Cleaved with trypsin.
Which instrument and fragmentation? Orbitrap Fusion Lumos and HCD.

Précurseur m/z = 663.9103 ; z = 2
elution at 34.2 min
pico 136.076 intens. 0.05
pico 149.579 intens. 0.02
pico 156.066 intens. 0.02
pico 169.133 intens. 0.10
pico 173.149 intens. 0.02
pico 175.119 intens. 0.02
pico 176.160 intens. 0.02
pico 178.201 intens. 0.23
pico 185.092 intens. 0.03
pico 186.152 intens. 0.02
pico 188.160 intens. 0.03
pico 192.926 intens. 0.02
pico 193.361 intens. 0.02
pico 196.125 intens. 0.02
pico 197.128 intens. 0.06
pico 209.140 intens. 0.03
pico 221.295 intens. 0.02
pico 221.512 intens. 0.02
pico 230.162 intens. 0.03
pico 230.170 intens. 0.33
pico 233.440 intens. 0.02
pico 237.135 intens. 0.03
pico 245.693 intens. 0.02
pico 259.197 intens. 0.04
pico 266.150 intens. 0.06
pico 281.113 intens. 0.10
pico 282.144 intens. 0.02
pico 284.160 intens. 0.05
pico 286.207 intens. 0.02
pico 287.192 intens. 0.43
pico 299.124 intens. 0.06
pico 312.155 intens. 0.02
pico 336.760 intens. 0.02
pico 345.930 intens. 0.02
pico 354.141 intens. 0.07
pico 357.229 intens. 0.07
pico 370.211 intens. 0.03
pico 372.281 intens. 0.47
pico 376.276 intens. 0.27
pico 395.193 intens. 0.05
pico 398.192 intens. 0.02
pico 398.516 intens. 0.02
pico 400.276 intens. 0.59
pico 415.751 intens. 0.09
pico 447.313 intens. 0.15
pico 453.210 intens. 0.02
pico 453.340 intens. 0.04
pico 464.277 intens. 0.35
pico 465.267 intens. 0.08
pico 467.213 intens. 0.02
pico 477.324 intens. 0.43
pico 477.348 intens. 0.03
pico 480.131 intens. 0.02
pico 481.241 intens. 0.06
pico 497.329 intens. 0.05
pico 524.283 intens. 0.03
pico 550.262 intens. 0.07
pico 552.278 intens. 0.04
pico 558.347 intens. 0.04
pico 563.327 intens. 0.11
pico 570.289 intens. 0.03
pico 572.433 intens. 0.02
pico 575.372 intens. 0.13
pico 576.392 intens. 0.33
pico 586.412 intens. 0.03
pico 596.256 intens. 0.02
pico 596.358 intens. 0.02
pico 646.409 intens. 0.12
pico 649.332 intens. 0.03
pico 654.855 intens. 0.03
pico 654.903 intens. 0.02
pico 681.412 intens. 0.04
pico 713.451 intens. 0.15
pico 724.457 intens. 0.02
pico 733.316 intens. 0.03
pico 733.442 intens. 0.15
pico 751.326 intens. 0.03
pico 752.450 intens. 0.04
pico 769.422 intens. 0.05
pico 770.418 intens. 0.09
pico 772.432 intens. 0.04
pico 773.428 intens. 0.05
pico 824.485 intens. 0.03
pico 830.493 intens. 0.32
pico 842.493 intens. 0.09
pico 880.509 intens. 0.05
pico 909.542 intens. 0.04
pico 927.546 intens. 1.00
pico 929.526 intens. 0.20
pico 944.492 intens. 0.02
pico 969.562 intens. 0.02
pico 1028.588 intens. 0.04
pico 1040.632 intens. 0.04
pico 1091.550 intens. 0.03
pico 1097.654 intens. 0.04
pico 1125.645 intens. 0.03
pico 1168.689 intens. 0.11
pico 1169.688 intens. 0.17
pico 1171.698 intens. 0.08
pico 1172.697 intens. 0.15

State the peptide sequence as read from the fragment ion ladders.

The precursor, m/z 663.9103 with charge state 2+, has neutral mass 1325.806 Da.

Here is the y series, read from the C-terminus and starting from water plus a proton (19.018):
y1 376.276: +357.258 = K(+229.16)
y2 447.313: +71.037 = A
y3 575.372: +128.059 = Q
y4 646.409: +71.037 = A
y5 733.442: +87.033 = S
y6 830.493: +97.051 = P
y7 927.546: +97.053 = P
y8 1040.632: +113.086 = L/I
Interval from the last y ion to the full peptide (MH+): 286.18 = G with the terminal +229.16

For the b series, read from the N-terminus and start from a proton (1.007):
b1 287.192: +286.185 = G with the terminal +229.16
b2 400.276: +113.084 = L/I
b3 497.329: +97.053 = P
b5 681.412: +184.083 = a gap consistent with P + S
b6 752.450: +71.038 = A
b7 880.509: +128.059 = Q
Mass difference, last b ion to MH+ minus H2O: 428.29 = a gap consistent with A + K(+229.16)

Assigned peptide [TMT6plex]-GLPPSAQAK[TMT6plex], theoretical mass 1325.807 Da. The masses do not tell L from I, so that choice is not read from the ladders.

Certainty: almost certain
Assigned peaks: y1 (376.28), y2 (447.31), y3 (575.37), y4 (646.41), y5 (733.44), y6 (830.49), y6++ (415.75), y7 (927.55), y7++ (464.28), y8 (1040.63), b1 (287.19), b2 (400.28), b3 (497.33), b5 (681.41), b6 (752.45), b7 (880.51), y3-NH3 (558.35), y7-H2O (909.54), a1 (259.20), a2 (372.28), a6 (724.46), parent-H2O++ (654.90), internal PS (185.09), internal PPS (282.14), internal PPSAQ (481.24), internal PPSAQA (552.28), tag ion (230.17)